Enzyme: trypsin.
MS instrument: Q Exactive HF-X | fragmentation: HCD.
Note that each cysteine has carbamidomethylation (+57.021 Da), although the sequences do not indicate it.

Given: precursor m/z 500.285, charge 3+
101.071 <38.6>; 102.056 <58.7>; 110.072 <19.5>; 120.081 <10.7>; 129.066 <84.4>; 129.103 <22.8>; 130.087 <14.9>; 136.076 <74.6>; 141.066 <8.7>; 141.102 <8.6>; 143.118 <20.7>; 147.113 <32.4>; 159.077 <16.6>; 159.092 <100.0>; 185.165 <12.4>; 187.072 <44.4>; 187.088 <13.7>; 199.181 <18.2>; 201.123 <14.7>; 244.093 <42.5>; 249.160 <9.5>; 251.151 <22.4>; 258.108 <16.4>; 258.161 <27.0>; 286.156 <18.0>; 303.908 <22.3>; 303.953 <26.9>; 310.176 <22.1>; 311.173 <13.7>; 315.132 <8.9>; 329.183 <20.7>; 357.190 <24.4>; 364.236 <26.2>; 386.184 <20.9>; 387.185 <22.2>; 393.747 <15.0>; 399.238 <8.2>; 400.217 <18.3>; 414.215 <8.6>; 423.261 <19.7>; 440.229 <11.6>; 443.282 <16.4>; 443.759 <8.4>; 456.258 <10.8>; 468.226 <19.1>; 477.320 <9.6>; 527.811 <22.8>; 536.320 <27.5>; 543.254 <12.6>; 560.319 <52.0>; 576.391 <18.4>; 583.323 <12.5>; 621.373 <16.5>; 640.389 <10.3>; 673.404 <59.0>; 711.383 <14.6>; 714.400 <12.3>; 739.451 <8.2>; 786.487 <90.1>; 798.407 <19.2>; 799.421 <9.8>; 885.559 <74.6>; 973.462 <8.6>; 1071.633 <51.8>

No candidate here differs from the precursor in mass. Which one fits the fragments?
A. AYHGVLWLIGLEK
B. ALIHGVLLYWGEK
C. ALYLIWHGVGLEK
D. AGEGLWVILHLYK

Choose D, AGEGLWVILHLYK. Matching the b and y ions to the spectrum gives 3 for A, 2 for B, 2 for C and 16 for D.

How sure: 0.99
Identified fragments: 101.07 a2, 102.06 immonium E, 110.07 immonium H, 129.07 b2, 129.10 y1-H2O, 130.09 y1-NH3, 136.08 immonium Y, 147.11 y1, 159.08 int GE-CO, 159.09 immonium W, 187.07 int GE, 244.09 int GEG, 251.15 int LH, 258.11 b3, 258.16 int WV-CO, 286.16 int WV, 310.18 y2, 315.13 b4, 357.19 int GLW, 364.24 int ILH, 393.75 y6^2, 399.24 int LWV, 414.22 int HLY, 423.26 y3, 443.28 y7^2, 456.26 int GLWV, 477.32 int ILHL, 527.81 y8-NH3^2, 536.32 y8^2, 560.32 y4, 621.37 y10^2, 673.40 y5, 714.40 y12^2, 786.49 y6, 885.56 y7, 1071.63 y8